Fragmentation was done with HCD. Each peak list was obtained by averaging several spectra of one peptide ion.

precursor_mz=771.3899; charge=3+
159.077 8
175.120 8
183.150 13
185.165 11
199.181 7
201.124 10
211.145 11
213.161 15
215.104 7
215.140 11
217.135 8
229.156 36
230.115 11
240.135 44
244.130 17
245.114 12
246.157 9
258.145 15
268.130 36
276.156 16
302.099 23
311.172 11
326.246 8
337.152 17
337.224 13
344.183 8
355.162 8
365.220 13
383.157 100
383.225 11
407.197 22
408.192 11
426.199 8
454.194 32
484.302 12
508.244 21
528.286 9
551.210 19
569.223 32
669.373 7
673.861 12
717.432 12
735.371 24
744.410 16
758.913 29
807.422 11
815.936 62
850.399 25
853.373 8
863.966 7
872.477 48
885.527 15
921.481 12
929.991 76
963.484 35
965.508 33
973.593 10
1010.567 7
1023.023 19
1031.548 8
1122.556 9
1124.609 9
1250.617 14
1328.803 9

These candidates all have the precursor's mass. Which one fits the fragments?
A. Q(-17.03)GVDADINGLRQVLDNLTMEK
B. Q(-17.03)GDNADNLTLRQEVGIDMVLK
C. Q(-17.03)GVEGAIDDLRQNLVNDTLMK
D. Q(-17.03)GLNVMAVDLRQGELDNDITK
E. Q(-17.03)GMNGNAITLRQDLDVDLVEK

Answer: A (Q(-17.03)GVDADINGLRQVLDNLTMEK).

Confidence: firm, 99%
Peak assignments:
185.165 → internal-VL-CO
213.161 → internal-VL
215.104 → internal-VD
215.140 → internal-LT
240.135 → a3
258.145 → y2-H2O
268.130 → b3
276.156 → y2
302.099 → internal-DAD
311.172 → y5(2+)
355.162 → a4
383.157 → b4
407.197 → y3
426.199 → a5
454.194 → b5
508.244 → y4
551.210 → b6-H2O
569.223 → b6
673.861 → y11(2+)
735.371 → y6
758.913 → y13(2+)
807.422 → y14-NH3(2+)
815.936 → y14(2+)
850.399 → y7
853.373 → b9
863.966 → y15-NH3(2+)
872.477 → y15(2+)
921.481 → y16-NH3(2+)
929.991 → y16(2+)
963.484 → y8
965.508 → y17(2+)
1023.023 → y18(2+)
1122.556 → b11
1250.617 → b12